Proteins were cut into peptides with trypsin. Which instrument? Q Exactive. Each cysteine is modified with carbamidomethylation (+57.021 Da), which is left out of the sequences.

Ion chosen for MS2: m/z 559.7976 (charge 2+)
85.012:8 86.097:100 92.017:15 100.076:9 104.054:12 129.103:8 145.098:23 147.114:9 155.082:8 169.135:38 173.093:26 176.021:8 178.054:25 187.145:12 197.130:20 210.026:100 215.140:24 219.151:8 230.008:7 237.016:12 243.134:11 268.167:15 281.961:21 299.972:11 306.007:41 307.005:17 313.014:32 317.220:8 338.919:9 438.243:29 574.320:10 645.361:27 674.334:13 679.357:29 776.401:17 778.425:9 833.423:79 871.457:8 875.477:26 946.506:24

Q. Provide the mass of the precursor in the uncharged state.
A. 1117.581 Da [(m/z − 1.00728) × 2].

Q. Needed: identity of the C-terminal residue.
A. Lysine, written K.

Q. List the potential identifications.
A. ATLGMAEQGLK
Confidence in the match: high, 99%

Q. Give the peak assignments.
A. {"imm L/I": 86.097, "y8": 833.423, "y6": 645.361, "b2": 173.093, "y9": 946.506, "a2": 145.098, "y7": 776.401, "b3-H2O": 268.167, "imm M": 104.054, "y5": 574.320, "y1": 147.114, "y3": 317.220, "y1-H2O": 129.103, "b2-H2O": 155.082}

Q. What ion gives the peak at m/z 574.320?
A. m/z 574.320 is y5: the last 5 residues (EQGLK), charge 1+.

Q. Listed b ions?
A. b2.

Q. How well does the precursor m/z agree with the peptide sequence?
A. Calc. m/z 559.7973, error +0.4 ppm.